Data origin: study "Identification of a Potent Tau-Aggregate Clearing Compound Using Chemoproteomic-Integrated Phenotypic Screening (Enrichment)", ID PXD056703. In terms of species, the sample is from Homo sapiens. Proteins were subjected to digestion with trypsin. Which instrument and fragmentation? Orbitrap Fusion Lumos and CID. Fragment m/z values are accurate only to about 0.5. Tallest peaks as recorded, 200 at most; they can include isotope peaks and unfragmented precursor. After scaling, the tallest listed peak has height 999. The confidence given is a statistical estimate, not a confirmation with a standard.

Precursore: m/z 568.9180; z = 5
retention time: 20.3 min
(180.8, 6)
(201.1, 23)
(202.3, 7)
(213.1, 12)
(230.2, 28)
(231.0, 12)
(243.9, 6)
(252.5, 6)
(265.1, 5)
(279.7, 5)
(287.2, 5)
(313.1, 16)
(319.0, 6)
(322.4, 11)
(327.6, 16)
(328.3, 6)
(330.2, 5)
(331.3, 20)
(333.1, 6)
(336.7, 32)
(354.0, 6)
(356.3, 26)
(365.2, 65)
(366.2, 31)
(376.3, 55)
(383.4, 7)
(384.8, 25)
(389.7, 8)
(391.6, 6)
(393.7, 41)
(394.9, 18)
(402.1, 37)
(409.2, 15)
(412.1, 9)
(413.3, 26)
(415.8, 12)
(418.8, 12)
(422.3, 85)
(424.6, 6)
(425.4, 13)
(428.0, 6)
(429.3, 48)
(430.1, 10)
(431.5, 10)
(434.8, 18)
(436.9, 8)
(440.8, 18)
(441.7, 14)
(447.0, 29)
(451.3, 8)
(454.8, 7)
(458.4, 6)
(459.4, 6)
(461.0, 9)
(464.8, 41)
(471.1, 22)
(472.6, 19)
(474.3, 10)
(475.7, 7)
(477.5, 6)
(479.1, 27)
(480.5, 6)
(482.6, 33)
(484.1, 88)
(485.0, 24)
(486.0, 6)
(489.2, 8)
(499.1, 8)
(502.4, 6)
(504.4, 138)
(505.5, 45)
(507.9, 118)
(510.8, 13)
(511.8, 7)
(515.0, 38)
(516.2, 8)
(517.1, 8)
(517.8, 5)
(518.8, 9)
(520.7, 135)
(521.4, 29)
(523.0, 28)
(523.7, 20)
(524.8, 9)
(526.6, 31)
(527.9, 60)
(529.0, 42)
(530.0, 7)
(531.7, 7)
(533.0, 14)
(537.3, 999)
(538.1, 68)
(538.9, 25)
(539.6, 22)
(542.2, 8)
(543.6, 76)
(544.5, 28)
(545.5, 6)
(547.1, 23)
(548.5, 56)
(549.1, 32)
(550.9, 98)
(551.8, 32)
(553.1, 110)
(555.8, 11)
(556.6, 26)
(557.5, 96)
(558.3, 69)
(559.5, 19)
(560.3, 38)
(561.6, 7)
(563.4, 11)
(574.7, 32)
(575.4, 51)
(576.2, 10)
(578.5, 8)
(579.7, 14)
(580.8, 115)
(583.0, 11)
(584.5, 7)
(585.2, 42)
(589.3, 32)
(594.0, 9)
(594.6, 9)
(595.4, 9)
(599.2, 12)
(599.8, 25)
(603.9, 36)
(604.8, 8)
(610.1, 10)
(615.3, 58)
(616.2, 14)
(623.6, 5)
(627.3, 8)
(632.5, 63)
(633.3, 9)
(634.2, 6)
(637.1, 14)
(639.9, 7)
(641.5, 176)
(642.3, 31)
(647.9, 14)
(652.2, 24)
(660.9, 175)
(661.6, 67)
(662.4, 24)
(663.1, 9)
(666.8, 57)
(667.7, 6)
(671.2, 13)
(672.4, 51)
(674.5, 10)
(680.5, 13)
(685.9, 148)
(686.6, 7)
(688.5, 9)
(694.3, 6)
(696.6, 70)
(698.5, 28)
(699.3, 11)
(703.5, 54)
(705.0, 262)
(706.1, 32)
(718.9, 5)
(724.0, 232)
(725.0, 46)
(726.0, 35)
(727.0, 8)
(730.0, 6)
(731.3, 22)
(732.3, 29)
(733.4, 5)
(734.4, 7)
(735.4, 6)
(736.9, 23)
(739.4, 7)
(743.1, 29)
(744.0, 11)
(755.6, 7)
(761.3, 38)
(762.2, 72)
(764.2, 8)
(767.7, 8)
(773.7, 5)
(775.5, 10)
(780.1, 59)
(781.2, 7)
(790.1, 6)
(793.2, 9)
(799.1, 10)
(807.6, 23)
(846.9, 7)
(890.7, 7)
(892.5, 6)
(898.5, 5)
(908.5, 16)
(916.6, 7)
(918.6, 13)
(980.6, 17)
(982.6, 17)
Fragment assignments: {"376.3": "y1", "504.4": "y2", "685.9": "y17^3+", "705.0": "y18^3+", "724.0": "y19^3+", "429.3": "b2", "672.4": "b5", "641.5": "b13^2+", "484.1": "b15^3+", "507.9": "b16^3+", "557.5": "y13-H2O^3+", "660.9": "y8^2+ or y16-H2O^3+", "430.1": "b2 isotope", "505.5": "y2 isotope"}
Top candidate: K(tmt)AEGGGGGGRPGAPAAGDGK(tmt)TEQK(tmt)
Confidence: likely
Other possibilities: (tmt)-KAEGGGGGGRPGAPAAGDGK(tmt)TEQK(tmt), long shot
The site of the modification is ambiguous.